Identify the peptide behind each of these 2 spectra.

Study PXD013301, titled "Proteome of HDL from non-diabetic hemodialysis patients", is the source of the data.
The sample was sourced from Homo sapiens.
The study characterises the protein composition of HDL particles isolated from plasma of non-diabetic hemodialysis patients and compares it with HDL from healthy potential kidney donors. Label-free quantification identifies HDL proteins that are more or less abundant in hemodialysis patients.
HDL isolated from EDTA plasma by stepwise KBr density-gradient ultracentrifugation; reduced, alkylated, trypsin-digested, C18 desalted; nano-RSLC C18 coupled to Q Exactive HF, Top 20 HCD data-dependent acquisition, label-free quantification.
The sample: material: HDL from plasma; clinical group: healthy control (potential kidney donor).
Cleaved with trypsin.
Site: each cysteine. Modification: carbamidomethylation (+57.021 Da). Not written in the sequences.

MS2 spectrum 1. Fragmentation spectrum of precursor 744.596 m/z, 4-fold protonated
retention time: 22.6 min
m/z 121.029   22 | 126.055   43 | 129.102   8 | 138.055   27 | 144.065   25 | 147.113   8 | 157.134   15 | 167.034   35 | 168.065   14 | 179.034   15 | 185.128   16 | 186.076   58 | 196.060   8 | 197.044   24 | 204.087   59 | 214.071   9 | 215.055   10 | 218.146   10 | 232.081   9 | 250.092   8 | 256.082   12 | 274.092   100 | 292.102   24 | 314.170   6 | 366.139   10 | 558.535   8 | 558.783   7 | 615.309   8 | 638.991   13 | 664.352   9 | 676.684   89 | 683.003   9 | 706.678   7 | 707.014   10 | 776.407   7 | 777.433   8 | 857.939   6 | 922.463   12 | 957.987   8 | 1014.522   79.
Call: LAEYHAKATEHLSTLSEK + O-linked sugar of composition HexNAc1Hex1NeuAc2 (+947.323 Da) (site open)
Reliability: 90%
Fragment annotation: 129.10 -> y1-H2O; 138.06 -> ox HexNAc fragment; 144.07 -> ox HexNAc fragment; 147.11 -> y1; 157.13 -> a2; 168.07 -> ox HexNAc-2H2O; 185.13 -> b2; 186.08 -> ox HexNAc-H2O; 204.09 -> ox HexNAc; 274.09 -> ox NeuAc-H2O; 292.10 -> ox NeuAc; 314.17 -> b3; 366.14 -> ox HexHexNAc; 558.54 -> Y1++++; 558.78 -> Y1++++ 13C; 615.31 -> y16+++; 638.99 -> y17+++; 664.35 -> y6; 676.68 -> Y0+++; 776.41 -> y14++; 777.43 -> y7; 857.94 -> y15++; 922.46 -> y16++; 957.99 -> y17++; 1014.52 -> Y0++

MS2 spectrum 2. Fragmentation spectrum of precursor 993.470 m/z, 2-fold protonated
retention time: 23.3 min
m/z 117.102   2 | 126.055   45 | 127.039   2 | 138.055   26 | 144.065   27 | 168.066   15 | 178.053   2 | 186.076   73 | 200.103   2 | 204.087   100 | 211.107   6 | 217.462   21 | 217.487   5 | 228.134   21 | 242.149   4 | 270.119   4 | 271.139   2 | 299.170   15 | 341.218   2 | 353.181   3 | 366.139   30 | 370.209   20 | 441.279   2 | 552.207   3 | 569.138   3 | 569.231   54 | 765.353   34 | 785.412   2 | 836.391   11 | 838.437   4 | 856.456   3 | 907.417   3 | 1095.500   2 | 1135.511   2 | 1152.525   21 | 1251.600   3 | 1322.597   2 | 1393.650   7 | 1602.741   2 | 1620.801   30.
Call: VQAAVGTSAAPVPSDNH with O-linked sugar of composition HexNAc1Hex1 (+365.132 Da); the site is not settled
Reliability: 90%
Fragment annotation: 138.06 -> ox HexNAc fragment; 144.07 -> ox HexNAc fragment; 168.07 -> ox HexNAc-2H2O; 186.08 -> ox HexNAc-H2O; 200.10 -> QA internal; 204.09 -> ox HexNAc; 211.11 -> b2-NH3; 228.13 -> b2; 242.15 -> AAV internal; 270.12 -> y2; 271.14 -> QAA internal; 299.17 -> b3; 353.18 -> b4-NH3; 366.14 -> ox HexHexNAc; 370.21 -> b4; 552.21 -> y5-NH3; 569.23 -> y5; 765.35 -> y7; 785.41 -> b9; 836.39 -> y8; 838.44 -> b10-H2O; 856.46 -> b10; 907.42 -> y9; 1095.50 -> y11; 1135.51 -> y12-NH3; 1152.53 -> y12; 1251.60 -> y13; 1393.65 -> y15; 1620.80 -> Y0